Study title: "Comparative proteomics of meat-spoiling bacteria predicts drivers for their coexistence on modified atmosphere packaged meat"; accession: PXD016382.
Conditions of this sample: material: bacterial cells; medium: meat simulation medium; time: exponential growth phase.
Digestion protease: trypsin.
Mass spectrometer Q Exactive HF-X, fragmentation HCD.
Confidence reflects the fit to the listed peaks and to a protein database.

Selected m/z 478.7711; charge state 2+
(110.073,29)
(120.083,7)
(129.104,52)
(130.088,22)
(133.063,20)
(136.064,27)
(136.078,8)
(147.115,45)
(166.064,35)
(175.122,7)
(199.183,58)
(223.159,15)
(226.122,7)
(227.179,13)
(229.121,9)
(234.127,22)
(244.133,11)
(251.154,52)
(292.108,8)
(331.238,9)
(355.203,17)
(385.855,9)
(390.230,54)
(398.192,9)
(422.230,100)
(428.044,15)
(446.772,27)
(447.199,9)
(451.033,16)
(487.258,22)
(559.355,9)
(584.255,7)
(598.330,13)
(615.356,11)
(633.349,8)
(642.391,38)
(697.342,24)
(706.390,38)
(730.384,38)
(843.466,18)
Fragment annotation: 110.073 -> immonium H | 129.104 -> y1-H2O+ | 130.088 -> y1-NH3+ | 147.115 -> y1+ | 223.159 -> a2+ | 251.154 -> b2+ | 331.238 -> y3+ | 390.230 -> y7-CH4SO++ | 398.192 -> b3+ | 422.230 -> y7++ | 446.772 -> precursor-CH4SO++ | 447.199 -> internal M(+15.99)VEA | 559.355 -> y5+ | 633.349 -> b6-CH4SO+ | 642.391 -> y6-CH4SO+ | 697.342 -> b6+ | 706.390 -> y6+
Putative peptide: IHM(+15.99)VEAIK (confidence 0.99)
Modified residues: oxidation on M3 | Molecular formula: C42H73N11O12S | Theoretical neutral mass: 955.5161 Da | Precursor mass error: +12.1 ppm | Backbone bonds with an ion: 6 of 7 | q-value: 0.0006 | Protein: Lysine--tRNA ligase (lysS, A0A291BXU3) | Residues: 329-336 | Organism: Brochothrix thermosphacta